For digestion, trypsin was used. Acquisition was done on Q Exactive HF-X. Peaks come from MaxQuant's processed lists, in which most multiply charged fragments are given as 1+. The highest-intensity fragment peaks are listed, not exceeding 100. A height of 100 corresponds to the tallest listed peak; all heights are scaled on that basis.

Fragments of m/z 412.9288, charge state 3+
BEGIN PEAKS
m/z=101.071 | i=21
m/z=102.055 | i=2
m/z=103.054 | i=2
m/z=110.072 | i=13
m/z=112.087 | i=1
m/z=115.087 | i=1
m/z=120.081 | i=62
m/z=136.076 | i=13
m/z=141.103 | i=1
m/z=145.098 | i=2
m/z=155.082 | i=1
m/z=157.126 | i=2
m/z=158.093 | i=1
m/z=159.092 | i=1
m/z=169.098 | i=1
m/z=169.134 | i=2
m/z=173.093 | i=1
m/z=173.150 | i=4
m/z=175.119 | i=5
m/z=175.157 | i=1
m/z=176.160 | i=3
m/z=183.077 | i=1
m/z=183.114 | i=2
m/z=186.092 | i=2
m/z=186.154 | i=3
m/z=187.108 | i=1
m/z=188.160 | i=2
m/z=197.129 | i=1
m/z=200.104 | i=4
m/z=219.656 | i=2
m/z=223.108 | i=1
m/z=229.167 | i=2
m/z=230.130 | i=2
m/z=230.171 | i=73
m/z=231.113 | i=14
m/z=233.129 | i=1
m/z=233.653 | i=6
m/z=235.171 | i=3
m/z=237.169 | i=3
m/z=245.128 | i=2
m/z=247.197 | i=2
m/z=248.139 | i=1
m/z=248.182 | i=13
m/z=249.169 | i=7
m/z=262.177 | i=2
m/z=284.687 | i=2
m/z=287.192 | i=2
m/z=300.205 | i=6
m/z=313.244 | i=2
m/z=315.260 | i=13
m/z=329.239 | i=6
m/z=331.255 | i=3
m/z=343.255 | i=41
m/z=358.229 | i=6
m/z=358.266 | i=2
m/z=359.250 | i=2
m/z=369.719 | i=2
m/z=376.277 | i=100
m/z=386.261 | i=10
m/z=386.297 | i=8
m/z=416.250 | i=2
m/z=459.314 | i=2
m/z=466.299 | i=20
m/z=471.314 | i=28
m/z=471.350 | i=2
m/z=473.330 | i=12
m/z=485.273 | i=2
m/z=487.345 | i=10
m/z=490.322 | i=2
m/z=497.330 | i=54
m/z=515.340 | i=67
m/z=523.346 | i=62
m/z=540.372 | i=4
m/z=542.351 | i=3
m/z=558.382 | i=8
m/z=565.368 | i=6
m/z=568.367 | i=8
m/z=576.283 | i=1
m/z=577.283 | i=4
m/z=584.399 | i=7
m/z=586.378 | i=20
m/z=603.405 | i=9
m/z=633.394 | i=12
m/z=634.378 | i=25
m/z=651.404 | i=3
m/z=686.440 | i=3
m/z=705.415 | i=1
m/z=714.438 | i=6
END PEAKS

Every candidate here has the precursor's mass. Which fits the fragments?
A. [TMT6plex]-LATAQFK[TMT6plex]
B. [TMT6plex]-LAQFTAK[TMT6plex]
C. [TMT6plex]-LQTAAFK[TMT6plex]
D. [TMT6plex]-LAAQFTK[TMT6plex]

A, i.e. [TMT6plex]-LATAQFK[TMT6plex]. Match counts for b and y ions: 8 for A, 3 for B, 6 for C and 2 for D.

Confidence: 0.95
Peak identities:
ion	m/z
imm(Q)	101.071
imm(F)	120.081
int. AT-CO	145.098
int. AT-H2O	155.082
int. AT	173.093
int. AQ	200.104
whole tag	230.171
y2²⁺	262.177
a1	315.260
b1	343.255
y1-H2O	358.266
y1-NH3	359.250
y1	376.277
a2	386.297
a3	487.345
b3-H2O	497.330
b3	515.340
y2	523.346
a4	558.382
b4-H2O	568.367
b4	586.378
y3-H2O	633.394
y3-NH3	634.378
y3	651.404
a5	686.440
y4-NH3	705.415
b5	714.438